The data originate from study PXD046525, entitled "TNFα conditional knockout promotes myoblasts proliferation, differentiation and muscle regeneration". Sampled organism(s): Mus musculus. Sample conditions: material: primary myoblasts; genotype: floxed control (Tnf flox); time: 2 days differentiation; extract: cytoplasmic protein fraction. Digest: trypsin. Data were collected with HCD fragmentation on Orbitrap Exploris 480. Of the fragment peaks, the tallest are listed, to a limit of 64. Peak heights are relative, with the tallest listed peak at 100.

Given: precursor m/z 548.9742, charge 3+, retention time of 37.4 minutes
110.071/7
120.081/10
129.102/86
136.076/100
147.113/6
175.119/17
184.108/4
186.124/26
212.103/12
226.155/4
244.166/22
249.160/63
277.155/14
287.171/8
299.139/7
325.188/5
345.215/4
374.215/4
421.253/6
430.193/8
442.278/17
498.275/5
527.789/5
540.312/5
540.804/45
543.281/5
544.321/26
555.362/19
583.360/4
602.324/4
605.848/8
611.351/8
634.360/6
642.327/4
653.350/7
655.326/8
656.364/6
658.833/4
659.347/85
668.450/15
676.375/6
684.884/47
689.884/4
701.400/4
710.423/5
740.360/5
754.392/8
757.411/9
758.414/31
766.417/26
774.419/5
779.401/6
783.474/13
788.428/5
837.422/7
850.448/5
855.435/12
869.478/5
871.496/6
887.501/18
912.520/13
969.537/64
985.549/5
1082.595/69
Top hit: LYTGKPNLVN(deam)GLQAR (near certain, 99%)
Molecular formula: C73H121N21O22
Theoretical neutral mass: 1643.8995 Da
Error: +0.8 ppm
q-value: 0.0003
From protein: Ergosterol biosynthetic protein 28 homolog (Erg28, Q9ERY9)
Location: 37-51
Species: Mus musculus
Precursor neutral mass: 1643.901 Da
Peak identities: y1 (175.119); y3 (374.215); y5 (544.321); y6 (659.347); y7 (758.414); y8 (871.496); y9 (985.549); y10 (1082.595); y11 2+ (605.848); y12 2+ (634.360); y13 2+ (684.884); y14 2+ (766.417); b2 (277.155); b7 (774.419); b8 (887.501); y6-NH3 (642.327); y13-NH3 2+ (676.375); y14-H2O 2+ (757.411); b9-NH3 (969.537); a2 (249.160); internal PN-CO (184.108); internal GK (186.124); internal PN (212.103); internal KP (226.155); internal TGK (287.171); internal PNL (325.188); Imm-Y (136.076)